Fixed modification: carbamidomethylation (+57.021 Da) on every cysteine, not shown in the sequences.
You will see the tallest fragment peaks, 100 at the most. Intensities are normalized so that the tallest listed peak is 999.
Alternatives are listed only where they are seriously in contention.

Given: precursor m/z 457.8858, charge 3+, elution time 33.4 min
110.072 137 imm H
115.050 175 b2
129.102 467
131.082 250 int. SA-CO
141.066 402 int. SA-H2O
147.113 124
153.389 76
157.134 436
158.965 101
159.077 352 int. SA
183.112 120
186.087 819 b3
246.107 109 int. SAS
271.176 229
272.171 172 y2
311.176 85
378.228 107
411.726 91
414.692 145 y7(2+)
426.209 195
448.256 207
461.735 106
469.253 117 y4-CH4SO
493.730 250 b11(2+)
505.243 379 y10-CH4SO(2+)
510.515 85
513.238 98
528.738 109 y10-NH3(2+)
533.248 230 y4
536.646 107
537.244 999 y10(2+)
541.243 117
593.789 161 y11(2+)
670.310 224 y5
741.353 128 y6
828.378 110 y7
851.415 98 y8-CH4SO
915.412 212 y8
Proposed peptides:
* GGAISASSAHM(ox)NPR, 99%
Error: -0.4 ppm; Bond coverage: 10 of 13; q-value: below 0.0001; Neutral mass: 1370.636 Da; Order not shown by the fragments: S5-A6, P13-R14

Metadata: Protease for the digest: trypsin. Which instrument and fragmentation? Orbitrap Exploris 480 and HCD.